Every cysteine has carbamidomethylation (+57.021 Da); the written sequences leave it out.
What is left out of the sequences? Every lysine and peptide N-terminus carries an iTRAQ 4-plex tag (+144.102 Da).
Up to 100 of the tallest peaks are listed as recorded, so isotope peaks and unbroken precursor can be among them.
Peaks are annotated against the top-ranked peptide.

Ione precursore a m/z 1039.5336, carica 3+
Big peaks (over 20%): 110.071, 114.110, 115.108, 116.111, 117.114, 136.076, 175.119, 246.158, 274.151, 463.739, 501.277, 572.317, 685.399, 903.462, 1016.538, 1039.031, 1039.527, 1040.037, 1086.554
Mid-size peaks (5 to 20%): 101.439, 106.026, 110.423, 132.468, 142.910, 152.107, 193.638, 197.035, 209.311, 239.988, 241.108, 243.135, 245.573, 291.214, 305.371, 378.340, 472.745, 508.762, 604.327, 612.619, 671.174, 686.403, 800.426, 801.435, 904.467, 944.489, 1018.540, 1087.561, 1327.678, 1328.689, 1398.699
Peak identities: 175.119: y1 +R, 903.462: y9, 1016.538: y10 +I, 1327.678: y13 +SSH, 1398.699: y14 +A, 274.151: b1 +E, 501.277: b4 +LGG, 572.317: b5 +A, 685.399: b6 +I, 800.426: b7 +D, 944.489: b9 +SG, 1086.554: b11 +AA, 246.158: a1, 1039.527: precursor(3+), 243.135: internal-LE, 110.071: Imm-H, 136.076: Imm-Y, 114.110: reporter, 115.108: reporter, 116.111: reporter, 117.114: reporter, 686.403: b6 iso1, 801.435: b7 iso1, 904.467: y9 iso1, 1087.561: b11 iso1, 1328.689: y13 iso1
Leading candidate: ELGGAIDSGAAYVLEQASSHIGNSTQAAVR
Match probability: 90%
Lower-ranked matches: none
Mods: only the fixed ones; Molecular formula: C129[13C]3H214N39[15N]O47; Error: +4.3 ppm; Explained intensity: 71%; Bond coverage: 12 of 29; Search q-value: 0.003; Source protein: Atlastin-3 (Atl3, Q91YH5)

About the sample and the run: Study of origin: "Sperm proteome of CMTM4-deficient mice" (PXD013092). Organism(s): Mus musculus. Sample details: material: sperm; itraq mix: Cmtm4 knockout and wild type. Enzyme: trypsin. Instrument = Q Exactive.